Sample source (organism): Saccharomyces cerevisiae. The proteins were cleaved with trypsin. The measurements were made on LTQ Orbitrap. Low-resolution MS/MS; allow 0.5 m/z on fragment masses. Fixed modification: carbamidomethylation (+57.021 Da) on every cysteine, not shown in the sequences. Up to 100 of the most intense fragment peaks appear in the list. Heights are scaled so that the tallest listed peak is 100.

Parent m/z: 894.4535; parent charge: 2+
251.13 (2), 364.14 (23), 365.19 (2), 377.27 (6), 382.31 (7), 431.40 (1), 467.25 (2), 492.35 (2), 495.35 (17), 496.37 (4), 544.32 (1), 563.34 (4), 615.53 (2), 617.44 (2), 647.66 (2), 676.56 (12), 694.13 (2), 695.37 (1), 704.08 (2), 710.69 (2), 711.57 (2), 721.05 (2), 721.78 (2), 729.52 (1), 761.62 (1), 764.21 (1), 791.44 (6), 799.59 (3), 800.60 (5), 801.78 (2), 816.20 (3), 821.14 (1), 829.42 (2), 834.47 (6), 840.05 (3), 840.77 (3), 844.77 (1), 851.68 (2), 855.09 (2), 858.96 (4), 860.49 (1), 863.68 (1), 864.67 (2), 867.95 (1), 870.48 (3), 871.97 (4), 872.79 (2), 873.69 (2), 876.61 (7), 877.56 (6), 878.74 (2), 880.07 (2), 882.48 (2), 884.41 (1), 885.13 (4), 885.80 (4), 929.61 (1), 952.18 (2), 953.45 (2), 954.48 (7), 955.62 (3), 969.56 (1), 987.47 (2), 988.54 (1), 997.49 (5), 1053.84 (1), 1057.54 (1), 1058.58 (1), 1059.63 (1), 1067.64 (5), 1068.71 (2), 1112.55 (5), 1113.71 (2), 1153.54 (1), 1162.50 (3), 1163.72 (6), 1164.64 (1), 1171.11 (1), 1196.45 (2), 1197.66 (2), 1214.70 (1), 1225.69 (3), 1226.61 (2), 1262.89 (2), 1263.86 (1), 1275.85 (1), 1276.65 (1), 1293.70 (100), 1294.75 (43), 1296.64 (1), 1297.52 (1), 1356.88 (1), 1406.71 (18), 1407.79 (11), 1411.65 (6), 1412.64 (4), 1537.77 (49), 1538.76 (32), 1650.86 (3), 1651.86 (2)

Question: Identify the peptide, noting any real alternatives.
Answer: {"HIMLPELYDIADTTR": "near certain"}

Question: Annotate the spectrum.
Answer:
- y3 +TTR, 377.27
- y5 +AD, 563.34
- y6 +I, 676.56
- y7 +D, 791.44
- y8 +Y, 954.48
- y9 +L, 1067.64
- y11 +PE, 1293.70
- y12 +L, 1406.71
- y13 +M, 1537.77
- y14 +I, 1650.86
- b3 +HIM, 382.31
- b4 +L, 495.35
- b7 +PEL, 834.47
- b8 +Y, 997.49
- b9 +D, 1112.55
- b10 +I, 1225.69
- b12 +AD, 1411.65
- b3-H2O, 364.14
- a4, 467.25
- b4 13C, 496.37
- y8 13C, 955.62
- y9 13C, 1068.71
- b9 13C, 1113.71
- b10 13C, 1226.61
- y11 13C, 1294.75
- y12 13C, 1407.79
- b12 13C, 1412.64
- y13 13C, 1538.76
- y14 13C, 1651.86

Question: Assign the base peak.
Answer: The annotation at m/z 1293.70 is y11, which stands for the last 11 residues (PELYDIADTTR), charge 1+.

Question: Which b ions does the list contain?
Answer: b3, b4, b7, b8, b9, b10 and b12.

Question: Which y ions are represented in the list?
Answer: y3, y5, y6, y7, y8, y9, y11, y12, y13 and y14.

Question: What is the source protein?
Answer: U3 small nucleolar RNA-associated protein 20 (UTP20, P35194), residues 2010 to 2024.